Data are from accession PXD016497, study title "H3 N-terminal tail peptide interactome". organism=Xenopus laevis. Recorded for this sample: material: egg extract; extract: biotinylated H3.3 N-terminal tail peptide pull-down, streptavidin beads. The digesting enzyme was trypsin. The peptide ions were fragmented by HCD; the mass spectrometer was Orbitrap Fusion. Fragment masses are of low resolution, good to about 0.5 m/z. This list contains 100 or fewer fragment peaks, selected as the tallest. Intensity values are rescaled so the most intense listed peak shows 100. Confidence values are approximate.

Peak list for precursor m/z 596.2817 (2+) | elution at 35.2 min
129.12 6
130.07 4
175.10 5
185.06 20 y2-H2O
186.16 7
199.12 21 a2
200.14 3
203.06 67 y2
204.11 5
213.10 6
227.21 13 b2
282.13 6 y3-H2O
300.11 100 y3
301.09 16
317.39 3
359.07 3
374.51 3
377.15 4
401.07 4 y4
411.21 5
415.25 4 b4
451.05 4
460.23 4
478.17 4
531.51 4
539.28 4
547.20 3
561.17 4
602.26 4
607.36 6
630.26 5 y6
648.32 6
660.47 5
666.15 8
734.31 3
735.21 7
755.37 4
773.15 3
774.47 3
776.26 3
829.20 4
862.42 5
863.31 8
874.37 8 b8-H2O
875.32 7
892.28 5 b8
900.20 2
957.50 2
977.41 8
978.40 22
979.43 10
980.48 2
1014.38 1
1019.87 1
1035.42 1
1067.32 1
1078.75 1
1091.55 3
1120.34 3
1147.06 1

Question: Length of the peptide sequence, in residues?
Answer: The peptide has 11 residues.

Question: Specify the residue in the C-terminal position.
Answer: Serine [S].

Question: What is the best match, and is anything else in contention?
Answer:
1. LLSTM(ox)DNTPPS (99%)

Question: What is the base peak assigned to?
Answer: mz=300.11; ion=y3; description=the last 3 residues (PPS), charge 1+

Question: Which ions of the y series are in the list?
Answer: y2, y3, y4 and y6.